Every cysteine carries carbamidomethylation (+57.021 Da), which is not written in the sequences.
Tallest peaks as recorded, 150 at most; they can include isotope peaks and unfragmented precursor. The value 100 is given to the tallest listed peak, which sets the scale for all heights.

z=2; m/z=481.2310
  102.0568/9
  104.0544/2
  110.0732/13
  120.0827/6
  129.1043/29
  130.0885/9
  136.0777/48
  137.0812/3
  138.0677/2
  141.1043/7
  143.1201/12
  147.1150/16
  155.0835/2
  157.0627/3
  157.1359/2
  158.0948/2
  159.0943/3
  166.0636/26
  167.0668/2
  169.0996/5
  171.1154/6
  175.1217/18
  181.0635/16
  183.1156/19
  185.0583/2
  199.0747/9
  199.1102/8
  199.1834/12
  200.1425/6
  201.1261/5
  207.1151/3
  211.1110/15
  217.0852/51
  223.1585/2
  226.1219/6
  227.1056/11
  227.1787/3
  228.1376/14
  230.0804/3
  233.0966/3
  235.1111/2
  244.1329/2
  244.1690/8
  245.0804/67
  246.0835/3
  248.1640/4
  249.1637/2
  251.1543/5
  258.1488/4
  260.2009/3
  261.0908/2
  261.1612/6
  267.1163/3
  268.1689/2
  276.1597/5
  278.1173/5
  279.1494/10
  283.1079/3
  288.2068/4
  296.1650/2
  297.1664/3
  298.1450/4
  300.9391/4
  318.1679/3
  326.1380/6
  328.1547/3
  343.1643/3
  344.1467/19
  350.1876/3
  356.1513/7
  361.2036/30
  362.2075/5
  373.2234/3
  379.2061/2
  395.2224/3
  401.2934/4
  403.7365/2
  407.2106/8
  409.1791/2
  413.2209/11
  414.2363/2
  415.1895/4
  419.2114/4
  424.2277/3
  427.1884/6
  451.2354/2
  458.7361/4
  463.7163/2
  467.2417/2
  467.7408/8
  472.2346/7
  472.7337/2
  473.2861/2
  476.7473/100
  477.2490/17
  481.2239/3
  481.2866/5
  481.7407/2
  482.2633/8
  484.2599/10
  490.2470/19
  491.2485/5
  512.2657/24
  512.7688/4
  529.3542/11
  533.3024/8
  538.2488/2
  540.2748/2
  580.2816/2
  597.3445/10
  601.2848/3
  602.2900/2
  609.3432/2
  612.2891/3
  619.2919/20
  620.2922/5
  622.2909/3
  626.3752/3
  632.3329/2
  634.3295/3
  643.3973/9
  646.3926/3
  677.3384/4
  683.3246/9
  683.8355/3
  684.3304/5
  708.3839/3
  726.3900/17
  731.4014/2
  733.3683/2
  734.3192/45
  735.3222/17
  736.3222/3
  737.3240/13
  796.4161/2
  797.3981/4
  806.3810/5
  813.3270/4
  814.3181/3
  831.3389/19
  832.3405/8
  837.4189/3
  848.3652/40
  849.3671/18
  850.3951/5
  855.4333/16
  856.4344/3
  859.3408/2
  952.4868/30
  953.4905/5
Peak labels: 175.12 is y1 +R | 361.20 is y2 +W | 490.25 is y3 +E | 619.29 is y4 +E | 734.32 is y5 +D | 848.37 is y6 +N | 228.14 is b2 +LN | 343.16 is b3 +D | 158.09 is y1-NH3 | 472.23 is y3-H2O | 601.28 is y4-H2O | 831.34 is y6-NH3 | 211.11 is b2-NH3 | 326.14 is b3-NH3 | 200.14 is a2 | 102.06 is E immonium | 159.09 is W immonium | 362.21 is y2 isotope | 491.25 is y3 isotope | 602.29 is y4-H2O isotope | 620.29 is y4 isotope | 735.32 is y5 isotope | 736.32 is y5 2nd isotope | 832.34 is y6-NH3 isotope | 849.37 is y6 isotope
Best candidate: LNDEEWR
Confidence: 0.99
Other possibilities: none close
Mods: none | Formula: C41H60N12O15 | Monoisotopic mass: 960.4301 Da | Bond coverage: 6 of 6 | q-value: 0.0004 | Protein's organism: Brochothrix thermosphacta | Observed mass: 960.447 Da | Stretches of unproven order: none

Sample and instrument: Experimental condition: material: bacterial cells; medium: meat simulation medium; time: exponential growth phase. The protease used was trypsin. Instrument: Q Exactive HF-X, HCD.